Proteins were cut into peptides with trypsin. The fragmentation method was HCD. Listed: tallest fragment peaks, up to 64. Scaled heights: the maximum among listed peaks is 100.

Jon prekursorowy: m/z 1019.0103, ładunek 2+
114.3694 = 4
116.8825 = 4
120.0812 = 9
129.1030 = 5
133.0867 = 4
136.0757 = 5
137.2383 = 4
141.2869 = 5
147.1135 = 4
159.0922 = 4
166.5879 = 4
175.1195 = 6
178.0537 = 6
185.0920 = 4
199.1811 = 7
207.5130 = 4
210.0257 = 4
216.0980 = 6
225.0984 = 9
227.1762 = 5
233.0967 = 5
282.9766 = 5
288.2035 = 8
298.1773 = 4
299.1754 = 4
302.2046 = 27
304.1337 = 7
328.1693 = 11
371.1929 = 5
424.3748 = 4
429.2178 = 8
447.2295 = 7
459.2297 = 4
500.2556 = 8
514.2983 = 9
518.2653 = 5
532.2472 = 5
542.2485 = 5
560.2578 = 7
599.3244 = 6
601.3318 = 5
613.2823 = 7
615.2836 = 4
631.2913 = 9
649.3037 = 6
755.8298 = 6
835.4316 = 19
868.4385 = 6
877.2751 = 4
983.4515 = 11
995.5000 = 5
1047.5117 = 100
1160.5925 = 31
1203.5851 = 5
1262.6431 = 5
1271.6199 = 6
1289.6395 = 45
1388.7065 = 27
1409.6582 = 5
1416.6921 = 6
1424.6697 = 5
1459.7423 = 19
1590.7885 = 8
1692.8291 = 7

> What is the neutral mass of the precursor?
2036.006 Da, from (m/z − 1.00728) × 2.

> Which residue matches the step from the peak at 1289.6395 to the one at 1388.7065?
Peak-to-peak difference 99.0670; matches valine (V), residue mass 99.0684.

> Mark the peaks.
175.1195	y1+ +R
288.2035	y2+ +L
514.2983	y4+ +PE
601.3318	y5+ +S
835.4316	y7+ +SF
1047.5117	y9+ +PD
1160.5925	y10+ +L
1289.6395	y11+ +E
1388.7065	y12+ +V
1459.7423	y13+ +A
1590.7885	y14+ +M
233.0967	b2+ +MT
447.2295	b4+ +LT
649.3037	b6+ +MA
328.1693	b3-H2O+
429.2178	b4-H2O+
560.2578	b5-H2O+
631.2913	b6-H2O+
185.0920	int(SP)
304.1337	int(TMA)
120.0812	imm(F)

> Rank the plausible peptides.
MTLTMAVELPDSFSPELR
P(correct): 99%

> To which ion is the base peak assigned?
At m/z 1047.5117 the ion is y9+, which denotes the last 9 residues (PDSFSPELR), charge 1+.

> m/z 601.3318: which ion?
m/z 601.3318: y5+, the last 5 residues (SPELR), charge 1+.

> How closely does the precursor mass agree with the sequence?
Expected m/z 1019.0052; deviation +5.0 ppm.

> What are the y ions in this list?
y1, y2, y4, y5, y7, y9, y10, y11, y12, y13 and y14.